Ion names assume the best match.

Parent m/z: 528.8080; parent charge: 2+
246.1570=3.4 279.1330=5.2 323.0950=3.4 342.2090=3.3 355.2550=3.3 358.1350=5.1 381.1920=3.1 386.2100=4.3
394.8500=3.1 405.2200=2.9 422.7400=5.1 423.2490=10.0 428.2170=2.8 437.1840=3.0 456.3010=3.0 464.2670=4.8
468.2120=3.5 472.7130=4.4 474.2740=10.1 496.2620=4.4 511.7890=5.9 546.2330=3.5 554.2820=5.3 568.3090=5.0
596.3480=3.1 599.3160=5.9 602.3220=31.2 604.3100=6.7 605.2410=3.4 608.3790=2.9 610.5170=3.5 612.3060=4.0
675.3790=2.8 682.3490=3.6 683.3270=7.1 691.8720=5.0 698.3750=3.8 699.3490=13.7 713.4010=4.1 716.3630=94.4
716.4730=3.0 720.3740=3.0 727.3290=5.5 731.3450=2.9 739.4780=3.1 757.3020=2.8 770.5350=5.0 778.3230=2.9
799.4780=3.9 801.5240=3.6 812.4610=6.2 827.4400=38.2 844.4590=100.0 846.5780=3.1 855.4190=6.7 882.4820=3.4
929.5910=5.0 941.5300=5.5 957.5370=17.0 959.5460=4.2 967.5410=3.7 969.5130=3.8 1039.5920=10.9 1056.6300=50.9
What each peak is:
246.1570 y2 +AR
474.2740 y4 +DL
602.3220 y5 +Q
716.3630 y6 +N
844.4590 y7 +K
422.7400 y7 2+
957.5370 y8 +L
698.3750 b6
882.4820 b8 +LA
342.2090 y3-NH3
699.3490 y6-NH3
827.4400 y7-NH3
358.1350 int(NQD)
Best match: VLKNQDLAR
Confidence in the match: very strong, 99%
PTMs: none | Monoisotopic mass: 1055.6087 Da | Mass error: -6.9 ppm | Share of listed intensity explained: 55% | Bonds covered: 8 of 8 | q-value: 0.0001 | Protein match: Eosinophil peroxidase (EPX, P11678) | Observed mass: 1055.601 Da | Order not fixed by the main ion series: none

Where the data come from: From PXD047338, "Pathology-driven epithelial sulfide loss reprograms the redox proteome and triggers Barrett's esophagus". Material from Homo sapiens was analysed. Experimental condition: material: esophageal biopsy. Proteins were proteolysed with trypsin. MS used: timsTOF Pro 2.